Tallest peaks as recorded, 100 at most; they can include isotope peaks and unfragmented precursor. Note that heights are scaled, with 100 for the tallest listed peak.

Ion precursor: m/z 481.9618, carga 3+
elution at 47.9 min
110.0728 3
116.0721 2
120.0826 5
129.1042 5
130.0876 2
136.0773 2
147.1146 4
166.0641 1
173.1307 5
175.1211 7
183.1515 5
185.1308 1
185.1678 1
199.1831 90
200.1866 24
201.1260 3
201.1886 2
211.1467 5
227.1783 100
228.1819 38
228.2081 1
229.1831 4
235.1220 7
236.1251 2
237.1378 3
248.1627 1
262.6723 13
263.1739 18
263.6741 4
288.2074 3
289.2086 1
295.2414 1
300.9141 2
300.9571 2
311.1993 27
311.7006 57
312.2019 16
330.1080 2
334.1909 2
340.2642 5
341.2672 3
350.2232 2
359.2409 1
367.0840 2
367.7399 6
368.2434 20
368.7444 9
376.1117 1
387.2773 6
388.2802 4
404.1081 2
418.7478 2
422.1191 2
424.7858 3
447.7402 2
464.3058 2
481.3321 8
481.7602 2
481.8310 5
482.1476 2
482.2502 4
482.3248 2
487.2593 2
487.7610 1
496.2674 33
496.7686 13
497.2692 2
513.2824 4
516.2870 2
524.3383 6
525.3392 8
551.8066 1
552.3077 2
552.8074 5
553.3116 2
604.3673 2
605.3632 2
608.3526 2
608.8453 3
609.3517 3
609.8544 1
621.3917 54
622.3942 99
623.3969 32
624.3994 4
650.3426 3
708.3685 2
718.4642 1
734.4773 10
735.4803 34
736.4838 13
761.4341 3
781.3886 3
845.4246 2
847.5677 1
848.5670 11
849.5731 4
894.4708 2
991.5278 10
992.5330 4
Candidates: {"IILLPLMHHQTK": "confident"}
Modified residues: none; Formula: C67H114N18O15S; Precursor error: +14.1 ppm; Intensity explained: 38%; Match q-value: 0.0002
Assignments: imm. H (110.0728); y2-NH3++ (116.0721); y1-H2O (129.1042); y1-NH3 (130.0876); y1 (147.1146); a2 (199.1831); a2 isotope (200.1866); a2 2nd isotope (201.1886); b2 (227.1783); b2 isotope (228.1819); b2 2nd isotope (229.1831); y2 (248.1627); b3 (340.2642); y7++ (447.7402); y8-H2O++ (487.2593); y8-H2O++ isotope (487.7610); y8++ (496.2674); y8++ isotope (496.7686); y8++ 2nd isotope (497.2692); y4 (513.2824); y9++ (552.8074); y9++ isotope (553.3116); y5 (650.3426); y6 (781.3886); y7 (894.4708); y8 (991.5278); y8 isotope (992.5330)

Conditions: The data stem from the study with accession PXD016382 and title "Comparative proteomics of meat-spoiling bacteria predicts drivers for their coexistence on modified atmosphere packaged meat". Conditions of this sample: material: bacterial cells; medium: meat simulation medium; time: exponential growth phase. Protease: trypsin. Instrument used: Q Exactive HF-X. Fragmentation used: HCD.